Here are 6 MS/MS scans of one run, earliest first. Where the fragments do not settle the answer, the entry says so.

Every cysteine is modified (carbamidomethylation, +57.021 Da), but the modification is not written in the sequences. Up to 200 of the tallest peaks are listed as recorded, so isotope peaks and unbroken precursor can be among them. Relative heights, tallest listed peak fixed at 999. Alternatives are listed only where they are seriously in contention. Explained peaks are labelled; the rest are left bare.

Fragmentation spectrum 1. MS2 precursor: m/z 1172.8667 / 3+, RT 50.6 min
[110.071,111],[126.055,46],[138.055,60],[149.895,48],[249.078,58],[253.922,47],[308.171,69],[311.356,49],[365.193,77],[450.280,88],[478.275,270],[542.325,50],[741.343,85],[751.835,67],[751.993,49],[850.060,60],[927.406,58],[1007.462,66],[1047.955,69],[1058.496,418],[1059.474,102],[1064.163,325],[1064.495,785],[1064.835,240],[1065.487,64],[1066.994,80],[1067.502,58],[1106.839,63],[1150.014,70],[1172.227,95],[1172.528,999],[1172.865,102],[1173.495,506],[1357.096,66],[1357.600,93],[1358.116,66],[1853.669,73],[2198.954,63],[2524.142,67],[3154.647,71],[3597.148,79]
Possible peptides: no confident match
Observed mass: 3515.578 Da

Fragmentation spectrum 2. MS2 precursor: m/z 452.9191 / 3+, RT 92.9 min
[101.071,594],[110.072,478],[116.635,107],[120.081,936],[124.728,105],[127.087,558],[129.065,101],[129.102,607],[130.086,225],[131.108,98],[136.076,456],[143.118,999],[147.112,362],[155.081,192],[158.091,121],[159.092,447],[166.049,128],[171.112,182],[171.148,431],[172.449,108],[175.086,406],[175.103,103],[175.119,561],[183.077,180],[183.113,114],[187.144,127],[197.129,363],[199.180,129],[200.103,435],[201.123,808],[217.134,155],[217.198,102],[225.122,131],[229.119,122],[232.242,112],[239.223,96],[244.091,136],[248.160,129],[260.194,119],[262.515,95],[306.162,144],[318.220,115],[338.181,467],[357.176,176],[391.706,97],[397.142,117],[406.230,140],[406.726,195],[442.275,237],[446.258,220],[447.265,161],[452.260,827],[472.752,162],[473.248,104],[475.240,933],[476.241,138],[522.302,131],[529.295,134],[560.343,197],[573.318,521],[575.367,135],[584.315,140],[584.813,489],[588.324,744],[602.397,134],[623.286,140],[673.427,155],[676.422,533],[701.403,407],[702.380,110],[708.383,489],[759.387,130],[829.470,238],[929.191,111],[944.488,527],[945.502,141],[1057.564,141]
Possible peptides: unknown
Observed mass: 1355.735 Da

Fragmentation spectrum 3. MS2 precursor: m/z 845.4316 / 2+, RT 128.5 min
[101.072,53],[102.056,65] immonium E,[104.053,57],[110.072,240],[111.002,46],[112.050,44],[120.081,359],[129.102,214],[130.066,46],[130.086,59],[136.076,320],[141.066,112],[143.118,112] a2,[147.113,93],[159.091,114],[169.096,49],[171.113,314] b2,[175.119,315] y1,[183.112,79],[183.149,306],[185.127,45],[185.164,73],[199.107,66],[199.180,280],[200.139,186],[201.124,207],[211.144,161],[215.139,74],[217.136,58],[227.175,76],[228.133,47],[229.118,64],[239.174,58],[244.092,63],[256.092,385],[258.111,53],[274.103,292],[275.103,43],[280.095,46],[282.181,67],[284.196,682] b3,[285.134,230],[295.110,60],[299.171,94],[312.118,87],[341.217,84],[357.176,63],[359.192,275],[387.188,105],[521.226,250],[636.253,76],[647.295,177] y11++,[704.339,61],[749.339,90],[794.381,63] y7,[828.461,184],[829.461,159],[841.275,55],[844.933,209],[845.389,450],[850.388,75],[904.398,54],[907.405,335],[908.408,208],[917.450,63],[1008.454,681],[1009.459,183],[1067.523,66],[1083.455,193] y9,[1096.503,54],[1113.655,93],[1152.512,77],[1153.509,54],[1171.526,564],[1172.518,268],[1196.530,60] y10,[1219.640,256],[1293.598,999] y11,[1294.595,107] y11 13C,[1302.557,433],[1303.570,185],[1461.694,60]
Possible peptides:
1. GILIPLCESGTCTLR (confidence 80%)
2. something else (confidence 20%)
Observed mass: 1688.849 Da
Probable co-eluting peptide: GTDIMYTGTLDCWR (2+), giving b3 274.10, b4 387.19, y3 521.23, y4 636.25, y5 749.34, y6 850.39, y7 907.41, y8 1008.45, y9 1171.53, y10 1302.56

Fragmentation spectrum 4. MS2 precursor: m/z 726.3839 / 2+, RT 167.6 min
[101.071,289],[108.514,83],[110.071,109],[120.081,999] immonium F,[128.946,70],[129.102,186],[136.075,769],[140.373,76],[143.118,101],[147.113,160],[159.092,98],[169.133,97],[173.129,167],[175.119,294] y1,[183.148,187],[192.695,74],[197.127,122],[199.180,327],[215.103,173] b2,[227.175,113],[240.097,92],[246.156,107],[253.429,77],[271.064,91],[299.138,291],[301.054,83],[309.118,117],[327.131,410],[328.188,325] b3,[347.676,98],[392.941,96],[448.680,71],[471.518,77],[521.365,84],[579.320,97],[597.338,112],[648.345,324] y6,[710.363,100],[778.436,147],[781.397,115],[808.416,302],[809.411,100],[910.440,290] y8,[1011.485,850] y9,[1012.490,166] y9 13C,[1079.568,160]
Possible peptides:
1. VDLITFDTPFAGR (confidence 75%)
2. something else (confidence 25%)
Observed mass: 1450.753 Da

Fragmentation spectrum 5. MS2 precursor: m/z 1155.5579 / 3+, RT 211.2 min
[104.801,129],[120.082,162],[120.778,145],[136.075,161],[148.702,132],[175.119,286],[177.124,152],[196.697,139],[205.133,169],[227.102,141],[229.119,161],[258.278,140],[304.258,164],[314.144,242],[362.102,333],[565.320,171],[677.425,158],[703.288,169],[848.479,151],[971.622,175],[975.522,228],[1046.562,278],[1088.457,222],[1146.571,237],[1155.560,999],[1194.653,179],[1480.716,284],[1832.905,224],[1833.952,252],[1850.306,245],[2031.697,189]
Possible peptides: unassigned
Observed mass: 3463.652 Da

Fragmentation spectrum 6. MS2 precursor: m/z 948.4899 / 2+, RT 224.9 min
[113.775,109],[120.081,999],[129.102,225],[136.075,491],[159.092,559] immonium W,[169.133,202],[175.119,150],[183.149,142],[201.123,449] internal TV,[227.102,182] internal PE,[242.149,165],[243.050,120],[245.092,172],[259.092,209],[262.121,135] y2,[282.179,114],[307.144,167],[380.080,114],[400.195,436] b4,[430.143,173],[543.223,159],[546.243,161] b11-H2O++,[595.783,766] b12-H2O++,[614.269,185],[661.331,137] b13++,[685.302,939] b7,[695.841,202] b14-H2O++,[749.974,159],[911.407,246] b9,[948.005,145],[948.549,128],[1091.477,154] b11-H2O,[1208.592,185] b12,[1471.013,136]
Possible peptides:
1. RGADPGMPEPTVLSLLWG (confidence 90%)
Molecular formula: C85H134N22O25S | Bonds covered: 6 of 17 | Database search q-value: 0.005 | Observed mass: 1894.965 Da | Stretches of unproven order: R1-D4, P5-M7, P8-E9, P10-V12, S14-L16, W17-G18

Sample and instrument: Organism of origin: Homo sapiens. Frozen tumor tissue digested with trypsin; label-free nanoLC-MS/MS on Ultimate 3000 RSLC with EASY-Spray C18 50 cm column coupled to Q Exactive Plus, data-dependent top-15 HCD acquisition. Sample conditions: material: tumor tissue; clinical group: adamantinomatous craniopharyngioma. Digest: trypsin. Fragment spectra were generated by HCD and measured on Q Exactive Plus.